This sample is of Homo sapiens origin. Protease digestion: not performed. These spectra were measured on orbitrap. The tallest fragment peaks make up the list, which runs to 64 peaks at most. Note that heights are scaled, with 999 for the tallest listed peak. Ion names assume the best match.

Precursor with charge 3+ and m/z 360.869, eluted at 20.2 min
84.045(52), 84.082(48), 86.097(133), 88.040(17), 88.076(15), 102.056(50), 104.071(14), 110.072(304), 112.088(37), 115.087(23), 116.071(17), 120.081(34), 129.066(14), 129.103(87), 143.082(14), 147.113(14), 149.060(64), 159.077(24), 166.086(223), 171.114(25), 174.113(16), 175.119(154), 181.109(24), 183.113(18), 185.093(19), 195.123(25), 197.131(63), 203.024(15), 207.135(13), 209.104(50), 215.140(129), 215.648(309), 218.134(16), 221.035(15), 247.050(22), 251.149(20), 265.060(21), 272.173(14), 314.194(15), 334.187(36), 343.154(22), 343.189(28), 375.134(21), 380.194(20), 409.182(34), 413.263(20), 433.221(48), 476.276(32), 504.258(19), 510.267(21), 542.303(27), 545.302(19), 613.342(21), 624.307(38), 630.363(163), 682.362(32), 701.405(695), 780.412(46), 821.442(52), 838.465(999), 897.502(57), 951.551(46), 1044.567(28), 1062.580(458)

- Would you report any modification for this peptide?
  No, nothing to report.

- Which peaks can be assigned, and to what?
  - 175.119: y(1)
- 215.648: y(3)++
- 630.363: y(5)
- 701.405: y(6)
- 838.465: y(7)
- 951.551: y(8)
- 476.276: y(8)++
- 380.194: b(3)
- 314.194: y(2)-NH3
- 413.263: y(3)-NH3
- 207.135: y(3)-NH3++
- 542.303: y(4)-NH3
- 613.342: y(5)-NH3
- 821.442: y(7)-NH3
- 433.221: b(4)-H2O
- 504.258: b(5)-H2O
- 102.056: a(1)
- 215.140: a(2)
- 115.087: internal AA-CO
- 143.082: internal AA
- 181.109: internal HA-CO
- 209.104: internal HA
- 251.149: internal LH
- 409.182: internal HAAE
- 84.045: Imm-E-H2O
- 86.097: Imm-L/I
- 110.072: Imm-H
- 112.088: Imm-R-NH3

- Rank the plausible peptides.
  ELHAAEVRR
Est. probability: 0.99

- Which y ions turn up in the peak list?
  y1, y3, y5, y6, y7 and y8.

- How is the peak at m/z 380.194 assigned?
  m/z 380.194 = b(3); the first 3 residues (ELH), charge 1+.